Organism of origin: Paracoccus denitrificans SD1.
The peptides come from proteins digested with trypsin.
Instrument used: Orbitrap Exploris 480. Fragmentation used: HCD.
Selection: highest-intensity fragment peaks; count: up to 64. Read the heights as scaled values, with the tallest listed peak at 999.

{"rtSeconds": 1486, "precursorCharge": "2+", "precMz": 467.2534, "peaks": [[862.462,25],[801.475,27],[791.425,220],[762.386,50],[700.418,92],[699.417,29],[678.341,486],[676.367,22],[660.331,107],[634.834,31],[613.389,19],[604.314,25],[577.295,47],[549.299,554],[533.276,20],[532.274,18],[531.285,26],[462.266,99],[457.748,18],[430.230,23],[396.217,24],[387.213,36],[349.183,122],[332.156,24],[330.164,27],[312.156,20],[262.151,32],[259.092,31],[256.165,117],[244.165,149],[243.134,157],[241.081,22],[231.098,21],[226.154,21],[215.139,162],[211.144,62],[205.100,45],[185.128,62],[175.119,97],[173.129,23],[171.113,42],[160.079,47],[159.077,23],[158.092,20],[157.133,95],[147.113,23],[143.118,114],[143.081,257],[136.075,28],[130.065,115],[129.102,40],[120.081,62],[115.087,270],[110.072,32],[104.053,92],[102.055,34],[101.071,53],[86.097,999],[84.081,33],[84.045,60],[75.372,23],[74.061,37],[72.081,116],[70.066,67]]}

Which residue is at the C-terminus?
R, that is, arginine.

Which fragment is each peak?
86.097 imm. L/I
549.299 y5
678.341 y6
115.087 a2
143.081 b2
791.425 y7
215.139 int LE-CO
243.134 int LE
349.183 y3
256.165 b3
660.331 y6-H2O
462.266 y4
175.119 y1
157.133 int AL-CO
185.128 int AL
84.045 imm. E-H2O
387.213 y7-H2O(2+)
102.055 imm. E
262.151 y2
330.164 int LES
531.285 y5-H2O
862.462 y8
332.156 y3-NH3
396.217 y7(2+)
158.092 y1-NH3
312.156 int LES-H2O
532.274 y5-NH3

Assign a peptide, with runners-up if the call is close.
AALESLSSR (high)

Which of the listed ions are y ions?
y1, y2, y3, y4, y5, y6, y7 and y8.

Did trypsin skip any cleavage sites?
None present.

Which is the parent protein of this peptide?
NADH-quinone oxidoreductase chain 3 (nqo3, P29915), residues 424 to 432.

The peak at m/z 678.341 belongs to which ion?
m/z 678.341 is due to y6, that is, the last 6 residues (ESLSSR), charge 1+.